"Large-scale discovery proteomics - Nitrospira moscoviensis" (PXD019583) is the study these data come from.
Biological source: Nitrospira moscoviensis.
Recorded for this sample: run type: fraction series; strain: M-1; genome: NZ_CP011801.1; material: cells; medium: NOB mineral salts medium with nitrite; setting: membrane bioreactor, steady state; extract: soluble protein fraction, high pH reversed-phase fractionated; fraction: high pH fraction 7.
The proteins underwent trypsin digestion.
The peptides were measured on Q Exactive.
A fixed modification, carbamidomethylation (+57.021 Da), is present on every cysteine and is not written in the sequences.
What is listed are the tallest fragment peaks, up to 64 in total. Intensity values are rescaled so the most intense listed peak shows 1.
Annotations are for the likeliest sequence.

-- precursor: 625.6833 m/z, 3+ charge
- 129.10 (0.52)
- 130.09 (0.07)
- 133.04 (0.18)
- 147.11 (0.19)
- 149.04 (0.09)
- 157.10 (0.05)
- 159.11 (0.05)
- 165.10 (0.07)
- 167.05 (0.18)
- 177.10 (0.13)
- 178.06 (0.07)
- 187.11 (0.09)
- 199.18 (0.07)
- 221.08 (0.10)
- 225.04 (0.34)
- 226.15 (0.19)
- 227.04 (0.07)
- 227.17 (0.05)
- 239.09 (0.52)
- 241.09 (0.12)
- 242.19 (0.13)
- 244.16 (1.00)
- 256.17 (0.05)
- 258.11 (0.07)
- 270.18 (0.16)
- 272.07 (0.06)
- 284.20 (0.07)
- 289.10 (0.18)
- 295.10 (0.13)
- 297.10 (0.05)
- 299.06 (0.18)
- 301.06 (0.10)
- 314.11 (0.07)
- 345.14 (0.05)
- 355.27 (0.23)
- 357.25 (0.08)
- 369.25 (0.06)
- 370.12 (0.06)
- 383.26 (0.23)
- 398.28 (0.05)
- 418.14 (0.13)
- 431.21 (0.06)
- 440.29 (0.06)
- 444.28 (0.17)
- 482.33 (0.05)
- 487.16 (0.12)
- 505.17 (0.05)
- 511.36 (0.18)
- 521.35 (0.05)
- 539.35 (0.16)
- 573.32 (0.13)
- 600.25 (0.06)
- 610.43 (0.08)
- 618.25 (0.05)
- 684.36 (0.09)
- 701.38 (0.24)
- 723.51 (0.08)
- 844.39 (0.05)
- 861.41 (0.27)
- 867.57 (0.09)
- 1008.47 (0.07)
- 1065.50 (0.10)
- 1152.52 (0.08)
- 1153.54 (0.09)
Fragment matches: y(1) 147.11, y(2) 244.16, y(3) 357.25, y(4) 444.28, y(5) 573.32, y(6) 701.38, y(7) 861.41, y(7) 2+ 431.21, y(9) 1065.50, y(10) 1152.52, b(2) 242.19, b(3) 355.27, b(7) 723.51, b(9) 867.57, y(1)-H2O 129.10, y(1)-NH3 130.09, y(2)-H2O 226.15, y(6)-NH3 684.36, y(7)-NH3 844.39, GVV internal 256.17, IGV internal 270.18, LIG internal 284.20, QES internal 345.14, IGVV internal 369.25, LIGV internal 383.26, CQE internal 418.14, CQES internal 505.17, Imm-C(cam) 133.04
Best hit: IKLIGVVSGFCQESLPK (99%)
Mods: only the fixed ones
Chemical formula: C85H143N21O24S
Error: -2.9 ppm
Share of listed intensity explained: 55%
Bonds covered: 12 of 16
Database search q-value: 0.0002
Protein match: ATP citrate lyase, alpha subunit (aclA, A0A0K2G940)
Protein positions: 251-267
Observed mass: 1874.028 Da
Order not fixed by the main ion series: I1-K2, I4-V7